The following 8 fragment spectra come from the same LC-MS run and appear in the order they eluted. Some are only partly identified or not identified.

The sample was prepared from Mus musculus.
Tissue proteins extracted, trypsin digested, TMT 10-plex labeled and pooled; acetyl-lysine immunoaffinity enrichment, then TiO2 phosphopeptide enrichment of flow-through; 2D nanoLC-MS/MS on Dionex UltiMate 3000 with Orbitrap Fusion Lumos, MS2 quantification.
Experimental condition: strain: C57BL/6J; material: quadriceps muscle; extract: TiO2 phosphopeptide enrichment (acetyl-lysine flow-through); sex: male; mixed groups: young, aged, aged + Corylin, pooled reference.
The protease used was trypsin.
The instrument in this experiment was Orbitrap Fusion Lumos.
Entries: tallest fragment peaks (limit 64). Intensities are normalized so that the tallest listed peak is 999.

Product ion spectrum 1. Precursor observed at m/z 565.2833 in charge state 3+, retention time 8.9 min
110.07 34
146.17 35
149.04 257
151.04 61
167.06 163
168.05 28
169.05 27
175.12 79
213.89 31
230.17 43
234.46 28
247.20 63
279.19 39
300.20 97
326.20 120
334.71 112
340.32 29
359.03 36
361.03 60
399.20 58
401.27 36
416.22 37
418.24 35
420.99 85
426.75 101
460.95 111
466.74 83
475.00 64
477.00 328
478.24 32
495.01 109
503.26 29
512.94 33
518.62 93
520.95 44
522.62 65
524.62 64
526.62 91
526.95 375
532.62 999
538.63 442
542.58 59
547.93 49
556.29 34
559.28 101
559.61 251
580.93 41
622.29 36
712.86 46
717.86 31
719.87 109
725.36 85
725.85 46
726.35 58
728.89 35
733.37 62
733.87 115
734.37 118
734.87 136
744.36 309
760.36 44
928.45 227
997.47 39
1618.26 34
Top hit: (tmt)-GRRS(ph)PSPGSSPSGR
Probability correct: 90%
Formula: C62[13C]4H114N24[15N]O25P
Intensity explained: 40%
Bonds covered: 6 of 13
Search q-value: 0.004
Marked peaks: 175.12 = y1 +R, 416.22 = y4 +PSG, 503.26 = y5 +S, 744.36 = y8 +PGS, 928.45 = y10 +PS, 300.20 = b3 2+ +(tmt)-GRR, 760.36 = b13 2+, 399.20 = y4-NH3, 726.35 = y8-H2O, 997.47 = y11-H3PO4, 334.71 = b4-H3PO4 2+, 426.75 = b6-H3PO4 2+, 466.74 = b6-H2O 2+, 532.62 = p-H3PO4 3+, 559.28 = p-H2O 3+, 559.61 = p-NH3 3+, 230.17 = cleaved tag

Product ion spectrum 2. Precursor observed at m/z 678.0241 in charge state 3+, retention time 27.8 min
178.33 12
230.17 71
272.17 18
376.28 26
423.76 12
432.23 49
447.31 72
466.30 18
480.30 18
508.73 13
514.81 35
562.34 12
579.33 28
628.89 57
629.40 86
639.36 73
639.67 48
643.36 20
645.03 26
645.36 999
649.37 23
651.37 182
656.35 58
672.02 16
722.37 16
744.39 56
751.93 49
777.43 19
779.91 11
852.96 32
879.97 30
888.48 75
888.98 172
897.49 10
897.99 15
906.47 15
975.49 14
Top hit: (tmt)-SDGK(tmt)IS(ph)EQSDAK(tmt)
Probability correct: 99%
Formula: C74[13C]12H146N18[15N]3O32P
Intensity explained: 62%
Bonds covered: 9 of 11
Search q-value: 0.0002
Marked peaks: 376.28 = y1 +K(tmt), 447.31 = y2 +A, 562.34 = y3 +D, 649.37 = y4 +S, 777.43 = y5 +Q, 906.47 = y6 +E, 432.23 = b2 +(tmt)-SD, 423.76 = b4 2+ +GK(tmt), 480.30 = b5 2+ +I, 975.49 = y7-H3PO4, 751.93 = y10-H3PO4 2+, 514.81 = b6-H3PO4 2+, 579.33 = b7-H3PO4 2+, 643.36 = b8-H3PO4 2+, 744.39 = b10-H3PO4 2+, 779.91 = b11-H3PO4 2+, 645.36 = p-H3PO4 3+, 672.02 = p-H2O 3+, 230.17 = cleaved tag

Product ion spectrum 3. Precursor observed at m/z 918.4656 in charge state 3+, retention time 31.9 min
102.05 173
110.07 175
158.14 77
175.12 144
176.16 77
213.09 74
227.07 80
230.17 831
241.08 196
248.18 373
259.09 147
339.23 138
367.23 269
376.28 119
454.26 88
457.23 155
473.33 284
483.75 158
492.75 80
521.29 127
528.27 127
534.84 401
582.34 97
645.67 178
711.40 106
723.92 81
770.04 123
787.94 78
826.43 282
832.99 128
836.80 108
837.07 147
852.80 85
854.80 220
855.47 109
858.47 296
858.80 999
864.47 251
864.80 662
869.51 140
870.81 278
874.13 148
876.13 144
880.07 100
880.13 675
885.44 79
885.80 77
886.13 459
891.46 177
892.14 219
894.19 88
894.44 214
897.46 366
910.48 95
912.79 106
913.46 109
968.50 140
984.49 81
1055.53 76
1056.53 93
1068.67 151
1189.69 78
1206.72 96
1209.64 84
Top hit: (tmt)-HSGSLDSAATQM(ox)SS(ph)PQLTRPK(tmt)
Probability correct: 85%
Other candidates: (tmt)-HSGSLDSAAT(ph)QM(ox)SSPQLTRPK(tmt) (confidence 5%); (tmt)-HSGSLDSAATQM(ox)S(ph)SPQLTRPK(tmt) (confidence 5%)
Formula: C106[13C]8H192N31[15N]2O41PS
Intensity explained: 32%
Bonds covered: 10 of 20
Marked peaks (first sequence): 376.28 = y1 +K(tmt), 473.33 = y2 +P, 1068.67 = y7, 534.84 = y7 2+, 885.44 = y13 2+, 367.23 = b1 +(tmt)-H, 454.26 = b2 +S, 711.40 = b5 +GSL, 826.43 = b6 +D, 913.46 = b7 +S, 457.23 = b7 2+, 984.49 = b8 +A, 492.75 = b8 2+, 1055.53 = b9 +A, 528.27 = b9 2+, 483.75 = b8-H2O 2+, 339.23 = a1, 885.80 = p-H3PO4 3+, 912.79 = p-NH3 3+, 110.07 = imm H, 230.17 = cleaved tag, 1056.53 = b9 13C

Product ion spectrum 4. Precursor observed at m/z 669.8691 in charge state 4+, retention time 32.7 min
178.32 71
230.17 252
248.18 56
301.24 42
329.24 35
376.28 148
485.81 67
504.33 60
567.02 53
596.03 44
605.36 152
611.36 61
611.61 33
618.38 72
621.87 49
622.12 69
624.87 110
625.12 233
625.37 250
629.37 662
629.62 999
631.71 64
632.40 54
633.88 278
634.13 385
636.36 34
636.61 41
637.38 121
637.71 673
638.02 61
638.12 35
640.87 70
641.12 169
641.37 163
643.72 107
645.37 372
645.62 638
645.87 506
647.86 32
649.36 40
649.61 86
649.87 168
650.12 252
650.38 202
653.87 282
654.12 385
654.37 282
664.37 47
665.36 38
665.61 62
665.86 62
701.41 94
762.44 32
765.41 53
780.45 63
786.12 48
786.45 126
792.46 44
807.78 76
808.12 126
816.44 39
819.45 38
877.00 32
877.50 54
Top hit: (tmt)-VQK(tmt)SS(ph)K(tmt)ELEDM(ox)NQK(tmt)
Probability correct: 50%
Other candidates: (tmt)-VQK(tmt)S(ph)SK(tmt)ELEDM(ox)NQK(tmt) (confidence 40%)
Marked peaks (first sequence): 376.28 = y1 +K(tmt), 504.33 = y2 +Q, 618.38 = y3 +N, 765.41 = y4 +M(ox), 329.24 = b1 +(tmt)-V, 638.02 = b10 3+, 701.41 = y4-CH4SO, 816.44 = y5-CH4SO, 485.81 = b5-H3PO4 2+, 301.24 = a1, 645.37 = p-H3PO4 4+, 653.87 = p-CH4SO 4+, 665.36 = p-H2O 4+, 665.61 = p-NH3 4+, 230.17 = cleaved tag, 645.62 = p-H3PO4 4+ 13C, 645.87 = p-H3PO4 4+ 13C2, 654.12 = p-CH4SO 4+ 13C, 654.37 = p-CH4SO 4+ 13C2, 665.86 = p-NH3 4+ 13C

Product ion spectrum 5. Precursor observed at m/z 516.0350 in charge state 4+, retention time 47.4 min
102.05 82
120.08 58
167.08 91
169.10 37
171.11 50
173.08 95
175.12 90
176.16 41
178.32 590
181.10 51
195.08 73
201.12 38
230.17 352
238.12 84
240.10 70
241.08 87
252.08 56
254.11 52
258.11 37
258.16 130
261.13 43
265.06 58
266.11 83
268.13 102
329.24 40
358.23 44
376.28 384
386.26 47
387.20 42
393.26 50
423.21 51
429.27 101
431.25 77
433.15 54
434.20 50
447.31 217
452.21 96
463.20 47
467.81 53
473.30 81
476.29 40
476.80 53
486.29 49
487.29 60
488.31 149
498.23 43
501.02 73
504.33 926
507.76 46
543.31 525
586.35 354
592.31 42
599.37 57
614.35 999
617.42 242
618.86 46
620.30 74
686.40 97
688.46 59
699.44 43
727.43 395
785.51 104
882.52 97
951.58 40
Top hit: (tmt)-GAAGGALPTSPS(ph)PALGAK(tmt)
Probability correct: 65%
Other candidates: (tmt)-GAAGGALPTS(ph)PSPALGAK(tmt) (confidence 30%)
Marked peaks (first sequence): 376.28 = y1 +K(tmt), 447.31 = y2 +A, 504.33 = y3 +G, 617.42 = y4 +L, 688.46 = y5 +A, 785.51 = y6 +P, 393.26 = y6 2+, 358.23 = b2 +(tmt)-GA, 429.27 = b3 +A, 486.29 = b4 +G, 543.31 = b5 +G, 614.35 = b6 +A, 727.43 = b7 +L, 951.58 = y8-H3PO4, 476.29 = y8-H3PO4 2+, 618.86 = y11-H3PO4 2+, 586.35 = a6, 699.44 = a7, 169.10 = int PA, 171.11 = int LG, 265.06 = int PS(ph), 433.15 = int PS(ph)PA, 230.17 = cleaved tag

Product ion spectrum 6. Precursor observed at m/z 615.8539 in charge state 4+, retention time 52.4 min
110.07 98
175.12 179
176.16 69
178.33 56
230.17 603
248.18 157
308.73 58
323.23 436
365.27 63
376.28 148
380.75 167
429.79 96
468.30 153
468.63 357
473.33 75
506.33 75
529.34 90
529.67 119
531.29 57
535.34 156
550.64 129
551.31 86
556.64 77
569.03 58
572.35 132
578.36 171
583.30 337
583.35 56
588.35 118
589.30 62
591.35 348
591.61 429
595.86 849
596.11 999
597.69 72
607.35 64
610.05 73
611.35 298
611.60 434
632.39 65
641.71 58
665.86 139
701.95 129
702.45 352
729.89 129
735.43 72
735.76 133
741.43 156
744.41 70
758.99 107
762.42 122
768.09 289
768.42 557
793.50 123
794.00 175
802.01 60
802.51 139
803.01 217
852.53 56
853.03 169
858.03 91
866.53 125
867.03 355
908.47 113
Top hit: (tmt)-GK(tmt)LTY(ph)TQQLEDLK(tmt)R
Probability correct: 98%
Formula: C98[13C]12H186N24[15N]3O33P
Intensity explained: 29%
Bonds covered: 7 of 13
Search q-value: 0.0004
Marked peaks: 175.12 = y1 +R, 323.23 = y3 2+ +LK(tmt), 380.75 = y4 2+ +D, 429.79 = b4 2+, 551.31 = b5 2+ +Y(ph), 665.86 = b7 2+ +TQ, 729.89 = b8 2+ +Q, 908.47 = b11 2+ +LED, 591.35 = p-H3PO4 4+, 611.35 = p-H2O 4+, 611.60 = p-NH3 4+, 230.17 = cleaved tag, 591.61 = p-H3PO4 4+ 13C

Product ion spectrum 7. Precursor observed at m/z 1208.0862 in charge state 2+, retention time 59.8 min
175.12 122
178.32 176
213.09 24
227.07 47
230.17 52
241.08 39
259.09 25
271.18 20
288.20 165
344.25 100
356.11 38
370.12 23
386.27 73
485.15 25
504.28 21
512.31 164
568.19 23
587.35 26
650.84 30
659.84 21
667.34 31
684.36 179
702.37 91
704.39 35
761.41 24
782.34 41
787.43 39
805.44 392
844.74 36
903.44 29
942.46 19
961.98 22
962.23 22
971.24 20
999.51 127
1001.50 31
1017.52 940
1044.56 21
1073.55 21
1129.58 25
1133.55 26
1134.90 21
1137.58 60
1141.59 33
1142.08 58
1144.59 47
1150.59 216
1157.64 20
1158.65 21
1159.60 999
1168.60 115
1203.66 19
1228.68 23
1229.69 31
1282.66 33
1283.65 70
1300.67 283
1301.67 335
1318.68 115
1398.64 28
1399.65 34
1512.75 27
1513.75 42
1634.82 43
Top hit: (tmt)-RGSGDTS(ph)SLIDPDTSLSELR
Probability correct: 30%
Other candidates: (tmt)-RGSGDTSS(ph)LIDPDTSLSELR (confidence 20%); (tmt)-RGS(ph)GDTSSLIDPDTSLSELR (confidence 20%); (tmt)-RGSGDT(ph)SSLIDPDTSLSELR (confidence 20%)
Marked peaks (first sequence): 175.12 = y1 +R, 288.20 = y2 +L, 504.28 = y4 +SE, 704.39 = y6 +SL, 805.44 = y7 +T, 1017.52 = y9 +PD, 386.27 = b1 +(tmt)-R, 587.35 = b4 +GSG, 702.37 = b5 +D, 1398.64 = b11, 271.18 = y2-NH3, 787.43 = y7-H2O, 903.44 = y8-NH3, 999.51 = y9-H2O, 512.31 = b3-H2O, 684.36 = b5-H2O, 1300.67 = b11-H3PO4, 650.84 = b11-H3PO4 2+, 1512.75 = b13-H3PO4, 213.09 = int DP, 230.17 = cleaved tag, 1301.67 = b11-H3PO4 13C, 1399.65 = b11 13C, 1513.75 = b13-H3PO4 13C

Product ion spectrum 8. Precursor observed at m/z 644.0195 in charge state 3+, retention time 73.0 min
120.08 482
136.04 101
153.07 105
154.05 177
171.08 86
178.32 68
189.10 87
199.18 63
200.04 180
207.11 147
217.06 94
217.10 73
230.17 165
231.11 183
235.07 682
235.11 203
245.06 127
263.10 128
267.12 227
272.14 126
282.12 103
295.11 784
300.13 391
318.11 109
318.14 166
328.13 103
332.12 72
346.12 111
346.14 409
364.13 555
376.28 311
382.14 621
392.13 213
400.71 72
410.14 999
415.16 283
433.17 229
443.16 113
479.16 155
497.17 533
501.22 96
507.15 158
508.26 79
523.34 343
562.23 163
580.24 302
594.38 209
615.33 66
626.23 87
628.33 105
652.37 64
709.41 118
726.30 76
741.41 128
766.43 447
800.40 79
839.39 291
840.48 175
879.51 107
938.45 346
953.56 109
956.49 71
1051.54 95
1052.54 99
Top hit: (tmt)-NQS(ph)SLVLIGDAFK(tmt)
Probability correct: 55%
Other candidates: (tmt)-NQSS(ph)LVLIGDAFK(tmt) (confidence 40%)
Marked peaks (first sequence): 376.28 = y1 +K(tmt), 523.34 = y2 +F, 594.38 = y3 +A, 709.41 = y4 +D, 766.43 = y5 +G, 879.51 = y6 +I, 726.30 = b4, 839.39 = b5 +L, 938.45 = b6 +V, 1051.54 = b7 +L, 628.33 = b4-H3PO4, 741.41 = b5-H3PO4, 840.48 = b6-H3PO4, 953.56 = b7-H3PO4, 120.08 = imm F, 230.17 = cleaved tag, 1052.54 = b7 13C